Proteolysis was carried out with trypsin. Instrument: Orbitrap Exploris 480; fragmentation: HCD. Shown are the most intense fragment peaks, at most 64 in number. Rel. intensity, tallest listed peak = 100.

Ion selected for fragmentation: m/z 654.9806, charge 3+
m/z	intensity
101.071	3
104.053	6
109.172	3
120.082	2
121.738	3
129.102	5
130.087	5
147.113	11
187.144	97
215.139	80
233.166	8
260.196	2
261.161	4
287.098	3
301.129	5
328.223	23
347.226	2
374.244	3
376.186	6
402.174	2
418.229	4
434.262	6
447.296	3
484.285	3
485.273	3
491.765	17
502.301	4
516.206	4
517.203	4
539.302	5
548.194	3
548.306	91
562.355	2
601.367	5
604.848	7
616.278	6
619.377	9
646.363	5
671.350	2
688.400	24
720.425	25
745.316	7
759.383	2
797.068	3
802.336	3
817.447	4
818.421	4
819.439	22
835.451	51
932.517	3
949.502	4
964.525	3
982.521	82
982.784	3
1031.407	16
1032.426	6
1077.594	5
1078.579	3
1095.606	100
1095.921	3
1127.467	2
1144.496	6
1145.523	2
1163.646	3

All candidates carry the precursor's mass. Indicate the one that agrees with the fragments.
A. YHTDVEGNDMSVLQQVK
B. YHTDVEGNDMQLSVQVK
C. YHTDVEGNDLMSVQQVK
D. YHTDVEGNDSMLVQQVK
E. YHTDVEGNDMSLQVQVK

Select C (YHTDVEGNDLMSVQQVK).

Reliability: near certain
Interpreted peaks: 688.400 y6+, 819.439 y7+, 1031.407 b9+, 147.113 y1+, 745.316 b6+, 616.278 b5+, 1144.496 b10+, 104.053 imm M, 301.129 b2+, 601.367 y5+, 130.087 y1-NH3+, 129.102 y1-H2O+, 517.203 b4+, 516.206 b9++, 502.301 y4+, 101.071 imm Q, 485.273 y4-NH3+, 802.336 b7+, 484.285 y4-H2O+, 932.517 y8+, 374.244 y3+, 402.174 b3+, 1127.467 b10-NH3+
Apparently also in the isolation window: TILFDTGKSSIK (2+, m/z 655.37): 215.139 b2+, 260.196 y2+, 328.223 b3+, 347.226 y3+, 434.262 y4+, 562.355 y5+, 619.377 y6+, 720.425 y7+, 835.451 y8+, 982.521 y9+, 1095.606 y10+